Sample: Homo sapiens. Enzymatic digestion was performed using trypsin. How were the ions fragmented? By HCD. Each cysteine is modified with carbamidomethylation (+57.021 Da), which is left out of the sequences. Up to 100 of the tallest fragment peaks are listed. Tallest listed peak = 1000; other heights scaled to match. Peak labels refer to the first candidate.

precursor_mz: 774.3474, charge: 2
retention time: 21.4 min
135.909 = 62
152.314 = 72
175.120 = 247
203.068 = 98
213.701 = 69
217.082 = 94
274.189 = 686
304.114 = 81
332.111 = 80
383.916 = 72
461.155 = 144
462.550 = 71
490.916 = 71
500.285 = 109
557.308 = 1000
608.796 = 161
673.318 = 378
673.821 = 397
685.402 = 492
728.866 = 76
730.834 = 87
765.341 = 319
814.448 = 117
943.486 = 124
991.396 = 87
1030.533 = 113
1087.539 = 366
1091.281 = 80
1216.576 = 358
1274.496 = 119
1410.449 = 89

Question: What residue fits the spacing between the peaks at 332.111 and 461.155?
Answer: The distance between the peaks is 129.044, which fits the residue mass of glutamate (E), 129.043.

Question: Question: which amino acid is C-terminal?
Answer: Arginine, symbol R.

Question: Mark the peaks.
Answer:
* 557.308 = y5
* 274.189 = y2
* 685.402 = y6
* 673.821 = y12++ isotope
* 673.318 = y12++
* 1087.539 = y10
* 1216.576 = y11
* 765.341 = p-H2O++
* 175.120 = y1
* 608.796 = y11++
* 461.155 = b4
* 943.486 = y8
* 1274.496 = b12
* 814.448 = y7
* 1030.533 = y9
* 500.285 = y4
* 203.068 = b2
* 217.082 = int(SE)
* 730.834 = y13++
* 991.396 = b9
* 304.114 = a3
* 332.111 = b3

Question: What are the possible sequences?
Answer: SN(deam)EEGSEEKGPEVR, 0.99

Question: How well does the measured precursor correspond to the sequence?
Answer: The theoretical m/z is 774.3446, which gives an error of +3.6 ppm.

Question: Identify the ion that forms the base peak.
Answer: m/z: 557.308 | Ion: y5 | Description: the last 5 residues (GPEVR), charge 1+